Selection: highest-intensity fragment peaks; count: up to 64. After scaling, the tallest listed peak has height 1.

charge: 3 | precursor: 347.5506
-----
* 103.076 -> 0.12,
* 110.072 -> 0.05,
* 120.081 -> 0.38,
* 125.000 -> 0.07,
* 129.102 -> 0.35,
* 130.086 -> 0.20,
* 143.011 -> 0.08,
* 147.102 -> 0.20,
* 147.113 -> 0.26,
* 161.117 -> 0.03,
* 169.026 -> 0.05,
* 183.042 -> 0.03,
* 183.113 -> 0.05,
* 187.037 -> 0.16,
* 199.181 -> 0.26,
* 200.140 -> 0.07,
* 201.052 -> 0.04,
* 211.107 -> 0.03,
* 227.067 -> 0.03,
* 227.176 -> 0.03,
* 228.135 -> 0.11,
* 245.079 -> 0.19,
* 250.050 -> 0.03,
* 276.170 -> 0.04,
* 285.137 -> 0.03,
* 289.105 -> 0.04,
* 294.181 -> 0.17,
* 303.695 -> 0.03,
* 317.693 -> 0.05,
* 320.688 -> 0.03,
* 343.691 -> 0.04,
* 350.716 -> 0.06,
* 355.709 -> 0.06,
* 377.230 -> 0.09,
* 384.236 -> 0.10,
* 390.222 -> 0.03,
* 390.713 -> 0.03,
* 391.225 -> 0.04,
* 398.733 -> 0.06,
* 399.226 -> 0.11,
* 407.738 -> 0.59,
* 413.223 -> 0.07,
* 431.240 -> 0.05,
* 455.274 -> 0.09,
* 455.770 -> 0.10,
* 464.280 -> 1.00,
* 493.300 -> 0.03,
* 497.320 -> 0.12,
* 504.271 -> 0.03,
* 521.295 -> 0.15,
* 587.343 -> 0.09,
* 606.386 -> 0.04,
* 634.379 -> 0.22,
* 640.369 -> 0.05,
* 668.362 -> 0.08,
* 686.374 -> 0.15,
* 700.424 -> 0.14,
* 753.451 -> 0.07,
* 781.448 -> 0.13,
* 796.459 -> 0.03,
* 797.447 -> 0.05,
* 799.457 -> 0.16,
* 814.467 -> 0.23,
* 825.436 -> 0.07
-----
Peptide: IINLRHFK 99%
Formula: C49H81N15O10
Theoretical neutral mass: 1039.6291 Da
Intensity explained: 63%
Cleavages seen: 7 of 7
Species: Homo sapiens
Residues the ladder does not order: none
Fragment assignments: 110.072 -> H immonium, 120.081 -> F immonium, 129.102 -> y1-H2O, 130.086 -> y1-NH3, 147.113 -> y1, 199.181 -> a2, 200.140 -> internal-IN-CO, 227.176 -> b2, 228.135 -> internal-IN, 276.170 -> y2-H2O, 285.137 -> internal-HF, 294.181 -> y2, 350.716 -> y5(2+), 384.236 -> internal-NLR, 399.226 -> y6-NH3(2+), 407.738 -> y6(2+), 431.240 -> y3, 455.770 -> y7-NH3(2+), 464.280 -> y7(2+), 497.320 -> internal-INLR, 521.295 -> internal-NLRH, 587.343 -> y4, 700.424 -> y5, 797.447 -> y6-NH3, 814.467 -> y6

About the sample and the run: The origin of the sample is Homo sapiens. The sample: method: Q Exactive, LC-MS/MS. The sample was digested using trypsin. Fragment ions were generated by HCD.